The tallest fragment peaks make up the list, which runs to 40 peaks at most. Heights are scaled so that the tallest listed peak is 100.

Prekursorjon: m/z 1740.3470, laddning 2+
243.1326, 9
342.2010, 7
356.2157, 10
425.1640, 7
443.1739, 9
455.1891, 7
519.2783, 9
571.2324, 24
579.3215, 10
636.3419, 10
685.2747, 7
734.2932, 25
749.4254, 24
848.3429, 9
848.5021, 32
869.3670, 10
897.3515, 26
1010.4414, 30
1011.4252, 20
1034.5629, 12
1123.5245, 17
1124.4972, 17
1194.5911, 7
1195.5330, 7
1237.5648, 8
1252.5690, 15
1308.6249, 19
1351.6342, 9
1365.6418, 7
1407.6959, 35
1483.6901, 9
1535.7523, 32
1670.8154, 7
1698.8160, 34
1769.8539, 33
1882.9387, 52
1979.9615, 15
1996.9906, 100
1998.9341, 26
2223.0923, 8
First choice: VTQHLGIVGEC(+57.02)NVQYALNPESEQYYIIEVN
Probability: 0.99
PTMs: carbamidomethylation on C11; Chemical formula: C154H235N39O51S; Mass error: +2.3 ppm; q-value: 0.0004; Organism: Homo sapiens; Neutral mass: 3478.679 Da; Termini: one end was not made by the enzyme
Interpreted peaks:
b18: 1996.9906
b17: 1882.9387
b13: 1407.6959
b15: 1698.8160
b16: 1769.8539
b8: 848.5021
b14: 1535.7523
int(PESEQY): 734.2932
int(PESEQ): 571.2324
b7: 749.4254
b12: 1308.6249
b18-17: 1979.9615
b10: 1034.5629
b5: 579.3215
b6: 636.3419
int(IIE): 356.2157
y12: 1483.6901
int(YIIE): 519.2783
int(PESE): 443.1739
int(IE): 243.1326
b20: 2223.0923
a15: 1670.8154
int(QYY): 455.1891
b11: 1194.5911
b24^2+: 1365.6418
int(IEV): 342.2010

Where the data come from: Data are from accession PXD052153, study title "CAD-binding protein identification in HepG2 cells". The sample derives from Homo sapiens. Sample details: strain: HepG2; material: cell lysate; genotype: stable expression of FLAG-tagged CAD; treatment: pull-down with bait FLAG-CAD; extract: anti-FLAG M2 affinity purification, on-bead tryptic digest. Proteins were subjected to digestion with trypsin. Fragment spectra were generated by HCD and measured on Q Exactive.